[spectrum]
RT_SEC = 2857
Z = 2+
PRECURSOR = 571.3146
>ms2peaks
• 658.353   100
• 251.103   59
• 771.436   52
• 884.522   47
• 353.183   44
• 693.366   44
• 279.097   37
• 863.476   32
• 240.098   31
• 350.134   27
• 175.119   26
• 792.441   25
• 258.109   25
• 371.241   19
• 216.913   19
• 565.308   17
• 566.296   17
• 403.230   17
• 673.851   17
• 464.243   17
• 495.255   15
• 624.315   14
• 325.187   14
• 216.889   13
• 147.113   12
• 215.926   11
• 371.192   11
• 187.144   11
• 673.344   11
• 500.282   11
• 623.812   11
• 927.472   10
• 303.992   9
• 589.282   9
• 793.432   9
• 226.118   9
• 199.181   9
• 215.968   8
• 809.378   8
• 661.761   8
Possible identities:
- EQLLSAEPVR: 0.99
Mods: none; Monoisotopic mass: 1140.6139 Da; Error: +0.7 ppm; Intensity explained: 41%; Protein's organism: Bos taurus; Observed mass: 1140.615 Da
Matched peaks:
mz,ion
175.119,y1
240.098,b2-H2O
258.109,b2
353.183,b3-H2O
371.192,b3
371.241,y3
500.282,y4
658.353,y6
771.436,y7
884.522,y8
Further peaks fit a co-eluting peptide: DYAVQQYVR (2+, m/z 571.29): b2 279.097, b3 350.134, y4 565.308, y5 693.366, y6 792.441, y7 863.476

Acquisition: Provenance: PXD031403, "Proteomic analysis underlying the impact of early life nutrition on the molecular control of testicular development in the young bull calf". The sample originates from Bos taurus. Sample conditions: material: testes parenchyma. Digestion: trypsin. Instrument = Q Exactive; fragmentation = HCD.